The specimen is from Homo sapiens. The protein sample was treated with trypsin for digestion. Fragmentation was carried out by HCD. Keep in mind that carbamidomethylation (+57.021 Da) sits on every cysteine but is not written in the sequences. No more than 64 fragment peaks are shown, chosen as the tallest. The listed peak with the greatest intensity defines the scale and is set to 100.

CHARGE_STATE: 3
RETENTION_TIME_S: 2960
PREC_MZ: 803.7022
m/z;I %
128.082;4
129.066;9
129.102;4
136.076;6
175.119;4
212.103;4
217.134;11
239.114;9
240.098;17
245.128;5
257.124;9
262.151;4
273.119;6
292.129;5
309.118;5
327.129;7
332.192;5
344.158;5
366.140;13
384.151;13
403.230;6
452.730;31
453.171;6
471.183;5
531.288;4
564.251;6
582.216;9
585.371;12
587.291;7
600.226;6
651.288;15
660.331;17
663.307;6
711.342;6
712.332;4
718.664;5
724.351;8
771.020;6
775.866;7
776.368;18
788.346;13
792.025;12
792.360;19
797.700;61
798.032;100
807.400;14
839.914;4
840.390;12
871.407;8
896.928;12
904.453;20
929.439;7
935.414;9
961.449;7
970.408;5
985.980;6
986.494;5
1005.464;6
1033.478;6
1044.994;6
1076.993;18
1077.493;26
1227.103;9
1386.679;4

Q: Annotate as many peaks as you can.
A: y1 +R 175.119 | y4 +M[Oxidation]NQ 564.251 | y5 +S 651.288 | y6 +H 788.346 | y7 +F 935.414 | y11(2+) 711.342 | y12(2+) +E 775.866 | y13(2+) +E 840.390 | y14(2+) +L 896.928 | y15(2+) +E 961.449 | y17(2+) +GS 1033.478 | y18(2+) +S 1076.993 | b2 +QQ 257.124 | b3 +S 344.158 | y5-CH4SO 587.291 | y6-CH4SO 724.351 | y18-CH4SO(2+) 1044.994 | b2-H2O 239.114 | b2-NH3 240.098 | b3-NH3 327.129 | b4-NH3 384.151 | b5-NH3 471.183 | b6-NH3 600.226 | b7-H2O 712.332 | b9-H2O 970.408 | precursor-H2O(3+) 797.700 | precursor-NH3(3+) 798.032 | int QSG 273.119 | y18(2+)+i 1077.493

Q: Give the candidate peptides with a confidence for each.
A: QQSGSELEELMNKFHSM[Oxidation]NQR
ID confidence: firm, 99%